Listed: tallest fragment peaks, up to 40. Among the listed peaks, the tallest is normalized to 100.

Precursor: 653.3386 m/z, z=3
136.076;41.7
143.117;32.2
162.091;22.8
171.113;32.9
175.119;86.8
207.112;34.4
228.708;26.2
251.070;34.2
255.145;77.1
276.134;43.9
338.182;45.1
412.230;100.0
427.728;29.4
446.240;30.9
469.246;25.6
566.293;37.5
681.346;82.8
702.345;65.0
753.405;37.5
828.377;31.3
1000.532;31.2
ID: RSPAPPFTTSTLQQEAAR
Confidence: highly likely
Mods: none
Molecular formula: C84H136N26O28
Monoisotopic mass: 1957.0017 Da
Precursor error: -4.0 ppm
Matched intensity: 48%
Bond coverage: 7 of 17
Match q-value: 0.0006
Species: Caulobacter vibrioides
Order not shown by the fragments: R1-A4, P6-F7, T9-L12, E15-A17
Peak assignments:
175.12 y(1)
446.24 y(4)
702.35 y(6)
412.23 b(4)
255.15 b(5)++
753.41 b(7)
427.73 b(8)++
469.25 b(9)-H2O++

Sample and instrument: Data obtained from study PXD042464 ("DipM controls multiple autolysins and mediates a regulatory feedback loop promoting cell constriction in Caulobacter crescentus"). The biological source of the sample is Caulobacter vibrioides. Formaldehyde-crosslinked cells grown in M2G with xylose were lysed (French press, Triton X-100), anti-FLAG magnetic bead pull-down, on-bead trypsin digestion, C18 cleanup, LC-MS/MS on Q Exactive Plus. Experimental condition: strain: NA1000 derivative; material: cells; extract: anti-FLAG co-immunoprecipitation after formaldehyde crosslinking. Digestion of the proteins employed trypsin. Measured on Q Exactive Plus (HCD).